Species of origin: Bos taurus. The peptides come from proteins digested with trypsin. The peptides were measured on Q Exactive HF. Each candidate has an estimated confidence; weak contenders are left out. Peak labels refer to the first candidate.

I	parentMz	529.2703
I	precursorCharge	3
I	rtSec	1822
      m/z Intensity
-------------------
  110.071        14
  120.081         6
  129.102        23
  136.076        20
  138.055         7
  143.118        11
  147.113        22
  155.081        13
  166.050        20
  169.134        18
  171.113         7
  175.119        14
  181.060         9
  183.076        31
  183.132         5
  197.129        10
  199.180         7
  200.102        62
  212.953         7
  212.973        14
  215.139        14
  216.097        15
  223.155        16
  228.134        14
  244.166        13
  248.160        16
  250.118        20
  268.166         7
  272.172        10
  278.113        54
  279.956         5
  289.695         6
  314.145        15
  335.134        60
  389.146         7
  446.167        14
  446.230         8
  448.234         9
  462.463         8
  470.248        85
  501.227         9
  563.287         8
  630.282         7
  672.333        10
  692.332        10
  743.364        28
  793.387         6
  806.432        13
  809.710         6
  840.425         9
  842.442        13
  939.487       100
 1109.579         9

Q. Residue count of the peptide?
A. A total of 15 residues.

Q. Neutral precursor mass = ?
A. First m/z − 1.00728, then × 3: 1584.789 Da.

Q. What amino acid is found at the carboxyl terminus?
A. K (lysine).

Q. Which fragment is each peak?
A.
* 110.071 = immonium H
* 129.102 = y1-H2O
* 136.076 = immonium Y
* 143.118 = internal GI-CO
* 147.113 = y1
* 169.134 = internal PV-CO
* 171.113 = internal GI
* 183.076 = b2-NH3
* 197.129 = internal PV
* 200.102 = b2
* 248.160 = y2
* 250.118 = internal NY-CO
* 268.166 = internal GIP
* 278.113 = internal NY
* 314.145 = b3
* 335.134 = internal NYG
* 448.234 = y4
* 470.248 = y9^2+
* 630.282 = b6-NH3
* 672.333 = y6
* 743.364 = y7
* 842.442 = y8
* 939.487 = y9
* 1109.579 = y11

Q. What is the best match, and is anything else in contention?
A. AQNYGIPVASHAETK
P(correct): 0.99

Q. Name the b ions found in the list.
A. b2 and b3.